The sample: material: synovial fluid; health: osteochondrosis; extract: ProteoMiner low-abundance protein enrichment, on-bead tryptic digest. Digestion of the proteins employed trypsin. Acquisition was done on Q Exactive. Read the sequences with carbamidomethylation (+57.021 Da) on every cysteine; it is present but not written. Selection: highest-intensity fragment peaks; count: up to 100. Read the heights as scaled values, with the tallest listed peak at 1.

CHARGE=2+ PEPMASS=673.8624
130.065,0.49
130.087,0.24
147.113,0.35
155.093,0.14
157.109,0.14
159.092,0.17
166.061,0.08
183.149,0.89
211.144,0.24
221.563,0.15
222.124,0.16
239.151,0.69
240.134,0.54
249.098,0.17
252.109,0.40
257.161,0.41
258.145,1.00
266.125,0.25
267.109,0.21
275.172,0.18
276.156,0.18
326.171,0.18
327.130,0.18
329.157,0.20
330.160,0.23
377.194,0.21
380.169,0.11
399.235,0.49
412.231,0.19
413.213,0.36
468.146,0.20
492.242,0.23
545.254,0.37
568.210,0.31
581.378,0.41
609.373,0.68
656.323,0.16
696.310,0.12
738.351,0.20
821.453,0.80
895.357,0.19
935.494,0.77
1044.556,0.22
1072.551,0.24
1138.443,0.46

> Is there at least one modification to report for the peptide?
No, there is none to report.

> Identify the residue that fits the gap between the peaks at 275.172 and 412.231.
The gap is 137.059, which matches histidine (H), residue mass 137.059.

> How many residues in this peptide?
Peptide length = 11 residues.

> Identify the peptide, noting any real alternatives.
RIEPIPDNHQK, probability 99%

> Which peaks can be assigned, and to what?
y1-NH3 130.09
y1 147.11
y2-H2O 257.16
y2-NH3 258.15
y2 275.17
int(IPD) 326.17
int(PDN) 327.13
int(NHQ) 380.17
b3 399.24
y3 412.23
a5 581.38
b5 609.37
y6 738.35
b7 821.45
b8 935.49
a9 1044.56
b9 1072.55

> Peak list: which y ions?
y1, y2, y3 and y6.